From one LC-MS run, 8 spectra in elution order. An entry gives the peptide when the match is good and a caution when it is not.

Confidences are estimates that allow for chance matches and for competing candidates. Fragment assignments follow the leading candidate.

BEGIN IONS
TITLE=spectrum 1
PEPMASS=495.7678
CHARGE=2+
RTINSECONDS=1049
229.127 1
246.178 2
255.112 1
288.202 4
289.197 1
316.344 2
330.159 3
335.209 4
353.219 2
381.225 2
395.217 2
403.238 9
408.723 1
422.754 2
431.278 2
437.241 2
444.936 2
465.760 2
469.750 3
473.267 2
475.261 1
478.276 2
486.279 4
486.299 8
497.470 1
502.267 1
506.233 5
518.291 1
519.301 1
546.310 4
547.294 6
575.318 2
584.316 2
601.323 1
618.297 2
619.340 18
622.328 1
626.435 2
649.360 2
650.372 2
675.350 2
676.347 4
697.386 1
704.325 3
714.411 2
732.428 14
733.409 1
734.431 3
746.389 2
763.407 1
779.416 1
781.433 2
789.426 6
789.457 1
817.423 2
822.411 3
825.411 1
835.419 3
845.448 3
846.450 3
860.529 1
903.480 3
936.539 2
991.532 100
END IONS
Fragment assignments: none
Leading candidate: unidentified

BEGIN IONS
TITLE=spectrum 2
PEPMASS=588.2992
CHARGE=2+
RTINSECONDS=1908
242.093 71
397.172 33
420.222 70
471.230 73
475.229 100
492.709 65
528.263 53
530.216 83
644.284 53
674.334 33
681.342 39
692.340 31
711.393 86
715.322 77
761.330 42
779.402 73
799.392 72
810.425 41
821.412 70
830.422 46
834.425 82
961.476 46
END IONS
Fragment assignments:
mz,ion
961.476,y9
779.402,b8
Leading candidate: TLSLYGGSYSK, 55%; none of these, 45%

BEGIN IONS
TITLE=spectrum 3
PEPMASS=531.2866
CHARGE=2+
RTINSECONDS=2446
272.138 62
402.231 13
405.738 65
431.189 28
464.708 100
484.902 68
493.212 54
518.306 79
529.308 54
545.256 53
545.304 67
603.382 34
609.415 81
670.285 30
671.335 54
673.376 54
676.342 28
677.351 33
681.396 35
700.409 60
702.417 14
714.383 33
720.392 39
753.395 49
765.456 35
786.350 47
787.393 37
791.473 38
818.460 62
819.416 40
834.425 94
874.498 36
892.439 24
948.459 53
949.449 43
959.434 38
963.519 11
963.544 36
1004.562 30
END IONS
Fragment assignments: none
Leading candidate: none found

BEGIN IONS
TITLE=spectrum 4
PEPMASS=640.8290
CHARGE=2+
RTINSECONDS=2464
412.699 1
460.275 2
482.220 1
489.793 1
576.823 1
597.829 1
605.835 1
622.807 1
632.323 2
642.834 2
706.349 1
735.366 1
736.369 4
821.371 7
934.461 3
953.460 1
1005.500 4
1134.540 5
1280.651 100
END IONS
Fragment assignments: none
Leading candidate: none found

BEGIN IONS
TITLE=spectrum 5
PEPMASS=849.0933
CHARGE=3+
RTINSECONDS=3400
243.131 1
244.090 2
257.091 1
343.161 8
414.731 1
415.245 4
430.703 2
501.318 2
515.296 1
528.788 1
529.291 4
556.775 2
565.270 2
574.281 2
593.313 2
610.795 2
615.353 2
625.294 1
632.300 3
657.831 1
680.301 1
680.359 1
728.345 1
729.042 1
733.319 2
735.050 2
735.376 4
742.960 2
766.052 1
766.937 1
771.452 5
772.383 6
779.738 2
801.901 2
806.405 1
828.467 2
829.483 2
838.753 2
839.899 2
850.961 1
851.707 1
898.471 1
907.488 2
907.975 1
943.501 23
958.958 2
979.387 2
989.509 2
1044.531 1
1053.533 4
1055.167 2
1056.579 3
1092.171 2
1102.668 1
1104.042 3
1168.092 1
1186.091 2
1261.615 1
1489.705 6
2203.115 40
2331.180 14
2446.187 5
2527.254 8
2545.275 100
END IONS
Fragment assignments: none
Leading candidate: unassigned

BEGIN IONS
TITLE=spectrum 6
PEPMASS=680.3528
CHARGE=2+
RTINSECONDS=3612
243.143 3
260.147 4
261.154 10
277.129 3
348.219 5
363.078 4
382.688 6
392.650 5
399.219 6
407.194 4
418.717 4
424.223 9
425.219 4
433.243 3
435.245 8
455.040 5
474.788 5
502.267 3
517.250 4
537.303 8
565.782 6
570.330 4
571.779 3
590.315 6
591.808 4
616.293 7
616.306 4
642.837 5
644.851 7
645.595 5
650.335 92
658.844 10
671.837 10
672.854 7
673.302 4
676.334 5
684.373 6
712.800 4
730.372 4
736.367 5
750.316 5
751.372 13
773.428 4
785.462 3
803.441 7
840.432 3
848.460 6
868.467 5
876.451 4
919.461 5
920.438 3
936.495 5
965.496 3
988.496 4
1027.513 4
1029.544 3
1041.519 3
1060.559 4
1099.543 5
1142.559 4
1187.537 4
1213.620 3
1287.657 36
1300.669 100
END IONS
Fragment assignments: none
Leading candidate: no peptide assigned

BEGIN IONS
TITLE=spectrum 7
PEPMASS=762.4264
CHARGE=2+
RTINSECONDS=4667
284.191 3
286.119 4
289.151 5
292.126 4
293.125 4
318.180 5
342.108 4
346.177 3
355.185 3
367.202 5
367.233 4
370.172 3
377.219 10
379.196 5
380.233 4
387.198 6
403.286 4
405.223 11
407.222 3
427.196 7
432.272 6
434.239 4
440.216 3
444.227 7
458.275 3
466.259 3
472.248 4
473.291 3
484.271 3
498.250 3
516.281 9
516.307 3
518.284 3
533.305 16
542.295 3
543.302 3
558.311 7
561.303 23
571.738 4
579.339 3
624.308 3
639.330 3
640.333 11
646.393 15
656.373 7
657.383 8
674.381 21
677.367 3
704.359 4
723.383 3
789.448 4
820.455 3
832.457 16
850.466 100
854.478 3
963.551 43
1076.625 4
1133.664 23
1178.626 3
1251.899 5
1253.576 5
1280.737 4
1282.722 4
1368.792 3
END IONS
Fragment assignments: none
Leading candidate: no peptide assigned

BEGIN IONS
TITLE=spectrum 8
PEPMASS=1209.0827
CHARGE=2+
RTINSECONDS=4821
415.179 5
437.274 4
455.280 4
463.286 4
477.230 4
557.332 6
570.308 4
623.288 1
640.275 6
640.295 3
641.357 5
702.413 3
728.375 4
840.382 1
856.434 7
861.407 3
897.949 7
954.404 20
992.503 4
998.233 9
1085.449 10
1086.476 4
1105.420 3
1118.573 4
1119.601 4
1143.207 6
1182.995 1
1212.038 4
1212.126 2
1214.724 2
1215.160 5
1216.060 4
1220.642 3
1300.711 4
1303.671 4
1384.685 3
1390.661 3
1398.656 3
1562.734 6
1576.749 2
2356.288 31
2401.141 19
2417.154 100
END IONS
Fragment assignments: none
Leading candidate: none found

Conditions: This one is from Flavobacterium johnsoniae. Conditions of this sample: medium: CYE medium. The protease used was trypsin. The spectra were recorded on timsTOF Pro.